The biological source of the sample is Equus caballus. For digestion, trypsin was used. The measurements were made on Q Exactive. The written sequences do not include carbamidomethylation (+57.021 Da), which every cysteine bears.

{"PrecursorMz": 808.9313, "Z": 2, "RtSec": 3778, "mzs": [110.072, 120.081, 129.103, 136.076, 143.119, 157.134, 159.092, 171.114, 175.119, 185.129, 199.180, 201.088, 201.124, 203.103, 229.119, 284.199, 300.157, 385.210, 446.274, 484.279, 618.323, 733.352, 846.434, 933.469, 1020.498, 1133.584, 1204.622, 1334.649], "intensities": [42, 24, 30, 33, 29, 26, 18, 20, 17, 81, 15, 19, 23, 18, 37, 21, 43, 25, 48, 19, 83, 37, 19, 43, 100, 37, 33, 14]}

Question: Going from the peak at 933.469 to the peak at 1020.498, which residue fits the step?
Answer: They sit 87.029 apart, and that matches serine (S) (residue mass 87.032).

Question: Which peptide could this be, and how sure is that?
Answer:
1. LAVEALSSLDGDLTGR (99%)

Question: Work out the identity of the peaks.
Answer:
1020.498 → y10+
618.323 → y6+
185.129 → b2+
446.274 → y4+
933.469 → y9+
300.157 → internal-AVE
1133.584 → y11+
229.119 → internal-VE
733.352 → y7+
1204.622 → y12+
143.119 → internal-AV-CO
157.134 → a2+
201.124 → internal-LS
284.199 → b3+
171.114 → internal-AV
484.279 → b5+
846.434 → y8+
201.088 → internal-EA
175.119 → y1+

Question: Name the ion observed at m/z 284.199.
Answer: The ion b3+ gives the peak at m/z 284.199; it corresponds to the first 3 residues (LAV), charge 1+.

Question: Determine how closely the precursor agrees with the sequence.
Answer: By calculation the m/z is 808.9281, which means an error of +3.9 ppm.

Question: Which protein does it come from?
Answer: Creatine kinase B-type (CKB, A0A9L0S9S1), residues 239 to 254.

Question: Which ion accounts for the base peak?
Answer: Ion: y10+. m/z: 1020.498. Corresponds to the last 10 residues (SSLDGDLTGR), charge 1+.